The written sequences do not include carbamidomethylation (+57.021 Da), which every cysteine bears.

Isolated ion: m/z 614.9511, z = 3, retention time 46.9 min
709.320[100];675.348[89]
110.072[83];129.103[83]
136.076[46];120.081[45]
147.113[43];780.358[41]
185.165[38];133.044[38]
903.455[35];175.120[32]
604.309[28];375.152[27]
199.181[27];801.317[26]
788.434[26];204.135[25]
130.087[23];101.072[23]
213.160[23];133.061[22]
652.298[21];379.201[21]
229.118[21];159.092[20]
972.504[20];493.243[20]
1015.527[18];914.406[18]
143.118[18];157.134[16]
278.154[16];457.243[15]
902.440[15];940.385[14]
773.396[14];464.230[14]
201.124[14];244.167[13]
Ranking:
#1 KGGVDFALDCAGGSETMK, probability 0.99
Modified residues: only the fixed ones
Share of listed intensity explained: 57%
Bond coverage: 11 of 17
Protein: All-trans-retinol dehydrogenase [NAD(+)] ADH4 (ADH4, P08319)
Location: 265-282
Protein's organism: Homo sapiens
Assignments: 120.081 is imm. F; 129.103 is y1-H2O; 130.087 is y1-NH3; 133.044 is imm. C(cam); 147.113 is y1; 201.124 is internal-LD-CO; 229.118 is internal-LD; 278.154 is y2; 375.152 is internal-GSET; 379.201 is y3; 457.243 is b5; 604.309 is b6; 652.298 is y6; 675.348 is b7; 709.320 is y7; 780.358 is y8; 788.434 is b8; 903.455 is b9; 940.385 is y9

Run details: Source species: Homo sapiens. Sample details: material: liver tissue; method: LC-MS/MS, Q Exactive HF. The method of fragmentation was HCD.